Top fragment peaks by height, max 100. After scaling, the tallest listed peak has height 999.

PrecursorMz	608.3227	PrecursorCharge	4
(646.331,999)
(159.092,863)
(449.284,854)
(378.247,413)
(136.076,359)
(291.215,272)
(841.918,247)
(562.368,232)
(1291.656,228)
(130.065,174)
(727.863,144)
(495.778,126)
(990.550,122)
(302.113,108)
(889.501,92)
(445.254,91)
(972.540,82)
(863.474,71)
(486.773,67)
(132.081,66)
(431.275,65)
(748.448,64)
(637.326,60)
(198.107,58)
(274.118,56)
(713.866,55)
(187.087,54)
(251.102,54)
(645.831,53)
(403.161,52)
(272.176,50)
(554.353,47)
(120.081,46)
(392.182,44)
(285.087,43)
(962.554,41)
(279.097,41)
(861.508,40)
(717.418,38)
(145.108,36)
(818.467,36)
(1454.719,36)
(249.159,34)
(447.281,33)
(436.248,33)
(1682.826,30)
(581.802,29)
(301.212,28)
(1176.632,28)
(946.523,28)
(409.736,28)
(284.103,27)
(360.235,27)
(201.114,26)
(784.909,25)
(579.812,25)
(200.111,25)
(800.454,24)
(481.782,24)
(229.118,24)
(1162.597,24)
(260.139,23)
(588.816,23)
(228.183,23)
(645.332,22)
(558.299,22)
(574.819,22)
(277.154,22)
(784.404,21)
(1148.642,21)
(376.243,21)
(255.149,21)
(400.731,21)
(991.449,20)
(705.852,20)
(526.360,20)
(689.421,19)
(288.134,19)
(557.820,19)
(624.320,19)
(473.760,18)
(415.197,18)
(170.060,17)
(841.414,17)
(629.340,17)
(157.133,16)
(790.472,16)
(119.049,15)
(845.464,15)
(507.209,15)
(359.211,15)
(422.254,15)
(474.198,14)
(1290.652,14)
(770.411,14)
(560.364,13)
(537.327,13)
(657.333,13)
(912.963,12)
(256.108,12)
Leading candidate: [+144.1021]-RPGVYTATWDYLDWIASK[+144.1021]
Est. probability: 99%
PTMs: an iTRAQ 4-plex tag on the N-terminus and an iTRAQ 4-plex tag on K18; Chemical formula: C109[13C]6H168N26[15N]2O30; Calculated mass: 2429.2623 Da; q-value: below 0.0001; Protein's organism: Mus musculus; Order not fixed by the main ion series: P2-V4
Assignments: 136.076 [imm(Y)]; 145.108 [tag ion]; 159.092 [imm(W)]; 229.118 [LD internal]; 249.159 [YL-CO internal]; 251.102 [DY-CO internal]; 260.139 [TW-CO internal]; 274.118 [WD-CO internal]; 277.154 [YL internal]; 279.097 [DY internal]; 288.134 [TW internal]; 291.215 [y1]; 301.212 [b1]; 302.113 [WD internal]; 359.211 [b5++]; 360.235 [y2-H2O]; 378.247 [y2]; 392.182 [DYL internal]; 400.731 [b6-H2O++]; 403.161 [TWD internal]; 409.736 [b6++]; 415.197 [LDW internal]; 431.275 [y3-H2O]; 436.248 [b7-H2O++]; 445.254 [b7++]; 449.284 [y3]; 474.198 [ATWD internal]; 486.773 [b8-H2O++]; 495.778 [b8++]; 507.209 [DYLD internal]; 526.360 [a4]; 537.327 [b4-NH3]; 554.353 [b4]; 562.368 [y4]; 579.812 [b9-H2O++]; 588.816 [b9++]; 637.326 [b10-H2O++]; 646.331 [b10++]; 689.421 [a5]; 717.418 [b5]; 727.863 [b11++]; 748.448 [y5]; 784.404 [b12++]; 784.909 [b12++ M+1]; 790.472 [a6]; 800.454 [b6-H2O]; 818.467 [b6]; 841.918 [b13++]; 845.464 [y6-H2O]; 861.508 [a7]; 863.474 [y6]; 889.501 [b7]; 962.554 [a8]; 972.540 [b8-H2O]; 990.550 [b8]; 1176.632 [b9]; 1291.656 [b10]; 1454.719 [b11]; 1682.826 [b13]

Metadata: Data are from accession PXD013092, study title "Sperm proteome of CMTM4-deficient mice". Source species: Mus musculus. Sample details: material: sperm; itraq mix: Cmtm4 knockout and wild type. Proteolysis: trypsin. The mass spectrometer was Q Exactive.